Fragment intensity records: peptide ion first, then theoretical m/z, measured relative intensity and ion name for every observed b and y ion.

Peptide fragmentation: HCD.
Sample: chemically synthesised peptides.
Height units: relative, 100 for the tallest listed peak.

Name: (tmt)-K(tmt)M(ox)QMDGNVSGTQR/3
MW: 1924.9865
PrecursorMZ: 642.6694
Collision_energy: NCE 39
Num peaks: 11
175.119 75 y1
294.218 25 b1^2
431.765 12 b3^2
461.247 12 y4
548.279 38 y5
554.798 38 b5^2
640.331 50 b7^2
647.347 12 y6
818.411 100 y8
933.438 25 y9
1064.479 12 y10

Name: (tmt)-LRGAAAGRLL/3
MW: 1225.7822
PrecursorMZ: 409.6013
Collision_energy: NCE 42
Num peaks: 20
132.102 36 y1
245.186 24 y2
250.181 44 b2^2
278.692 11 b3^2
314.211 10 b4^2
343.254 71 b1
349.729 41 b5^2
385.248 48 b6^2
401.287 5 y3
413.758 67 b7^2
442.775 16 y9^2
458.309 65 y4
529.346 100 y5
600.383 62 y6
627.414 6 b4
671.420 22 y7
698.451 11 b5
728.441 44 y8
769.488 5 b6
826.510 22 b7

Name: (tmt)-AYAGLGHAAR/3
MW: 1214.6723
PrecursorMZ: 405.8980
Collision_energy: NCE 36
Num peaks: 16
175.119 58 y1
227.630 35 y4^2
246.156 15 y2
256.140 19 y5^2
301.207 34 b1
317.193 65 y3
454.252 21 y4
464.271 58 b2
511.274 51 y5
535.308 39 b3
592.329 100 b4
624.358 3 y6
681.379 11 y7
705.413 15 b5
752.416 3 y8
762.435 14 b6

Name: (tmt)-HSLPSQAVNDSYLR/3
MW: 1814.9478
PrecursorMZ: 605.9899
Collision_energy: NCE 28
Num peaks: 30
175.119 10 y1
227.634 3 b2^2
284.176 5 b3^2
288.203 3 y2
332.703 5 b4^2
367.229 9 b1
376.219 9 b5^2
384.188 10 y6^2
433.722 3 y7^2
440.248 38 b6^2
451.266 4 y3
454.261 21 b2
475.766 76 b7^2
525.301 6 b8^2
533.270 2 y9^2
538.298 22 y4
567.345 100 b3
582.322 2 b9^2
625.312 31 y11^2
653.325 20 y5
725.370 2 y13^2
751.430 11 b5
767.368 69 y6
866.437 32 y7
879.489 7 b6
937.474 30 y8
950.526 8 b7
1065.532 5 y9
1152.564 5 y10
1249.617 2 y11

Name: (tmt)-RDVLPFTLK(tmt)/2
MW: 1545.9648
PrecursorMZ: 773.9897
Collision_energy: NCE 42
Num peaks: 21
357.229 2 b4^2
369.242 14 y4^2
376.276 100 y1
386.271 44 b1
405.755 6 b5^2
479.290 4 b6^2
489.360 35 y2
501.298 56 b2
529.813 2 b7^2
590.407 30 y3
600.367 23 b3
713.451 22 b4
737.476 10 y4
810.503 2 b5
834.529 72 y5
947.613 11 y6
957.572 6 b6
1046.681 7 y7
1058.620 5 b7
1161.708 7 y8
1171.704 7 b8

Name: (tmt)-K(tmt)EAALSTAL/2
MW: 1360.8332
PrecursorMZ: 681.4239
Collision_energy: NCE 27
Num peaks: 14
203.139 5 y2
304.187 2 y3
391.219 2 y4
429.776 9 b4^2
486.318 26 b5^2
504.303 1 y5
529.834 27 b6^2
580.358 58 b7^2
615.877 100 b8^2
716.471 1 b2
787.508 1 b3
858.545 3 b4
971.629 6 b5
1058.661 4 b6

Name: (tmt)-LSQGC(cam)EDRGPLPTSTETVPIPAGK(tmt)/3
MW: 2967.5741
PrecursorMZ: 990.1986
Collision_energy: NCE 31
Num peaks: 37
301.197 14 y4^2
343.254 10 b1
376.276 8 y1
406.266 3 y6^2
430.286 3 b2
433.297 9 y2
504.334 4 y3
558.345 4 b3
588.287 5 b8^2
601.387 82 y4
616.798 3 b9^2
714.471 4 y5
721.867 10 b11^2
763.935 1 y13^2
770.393 1 b12^2
775.397 3 b5
811.524 95 y6
820.917 4 b13^2
864.433 4 b14^2
904.440 8 b6
910.592 5 y7
914.957 5 b15^2
979.478 26 b16^2
1011.640 6 y8
1019.467 18 b7
1030.002 47 b17^2
1033.078 9 y18^2
1079.536 100 b18^2
1128.062 8 b19^2
1175.568 4 b8
1184.604 45 b20^2
1206.125 8 y21^2
1268.649 3 b22^2
1270.155 4 y22^2
1297.160 3 b23^2
1313.671 18 y23^2
1442.726 6 b11